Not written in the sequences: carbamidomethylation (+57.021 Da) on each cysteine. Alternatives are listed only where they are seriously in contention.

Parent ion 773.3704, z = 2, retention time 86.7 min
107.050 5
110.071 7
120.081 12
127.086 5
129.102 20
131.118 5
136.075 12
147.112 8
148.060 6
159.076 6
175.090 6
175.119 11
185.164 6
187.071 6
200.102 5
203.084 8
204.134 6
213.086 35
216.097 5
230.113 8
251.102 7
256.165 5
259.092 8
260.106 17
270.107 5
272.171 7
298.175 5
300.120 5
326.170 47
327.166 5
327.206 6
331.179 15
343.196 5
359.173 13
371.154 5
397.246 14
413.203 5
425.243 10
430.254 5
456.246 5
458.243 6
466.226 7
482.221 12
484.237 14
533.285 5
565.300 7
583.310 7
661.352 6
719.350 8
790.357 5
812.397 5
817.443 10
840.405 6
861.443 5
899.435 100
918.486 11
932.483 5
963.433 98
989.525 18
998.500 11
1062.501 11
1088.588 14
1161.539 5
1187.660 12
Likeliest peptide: ASPDLVPM[Oxidation]GEWTAR
Confidence: 99%
Runners-up: none
Mods: oxidation on M8 | Calculated monoisotopic mass: 1544.7293 Da | Bonds covered: 7 of 13 | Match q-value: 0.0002 | Organism: Mus musculus | Neutral mass: 1544.726 Da | Order taken from the database: A1-S2, P3-D4, P7-M8, G9-E10, W11-A13
Labelled peaks: 175.119 is y1, 533.285 is y4, 719.350 is y6, 963.433 is y8, 482.221 is y8^2, 1062.501 is y9, 159.076 is b2, 371.154 is b4, 484.237 is b5, 583.310 is b6, 899.435 is y8-CH4SO, 998.500 is y9-CH4SO, 466.226 is b5-H2O, 565.300 is b6-H2O, 456.246 is a5, 300.120 is SPD internal, 326.170 is PDL internal, 413.203 is SPDL internal
Probably mixed in: AMGVVVATGVNTEIGK/2 at m/z 773.42, with 147.112 is y1, 203.084 is b2, 204.134 is y2, 260.106 is b3, 359.173 is b4, 458.243 is b5, 661.352 is y6, 817.443 is y8, 918.486 is y9, 989.525 is y10, 1088.588 is y11, 1187.660 is y12

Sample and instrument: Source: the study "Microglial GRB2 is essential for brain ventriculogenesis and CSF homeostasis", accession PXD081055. The specimen is from Mus musculus. Recorded for this sample: material: whole brain; genotype: microglia-specific Grb2 knockout (Cx3cr1-Cre Grb2 fl/fl); health: hydrocephalus. The proteins were cleaved with trypsin. MS2 spectra: HCD, acquired on Q Exactive Plus.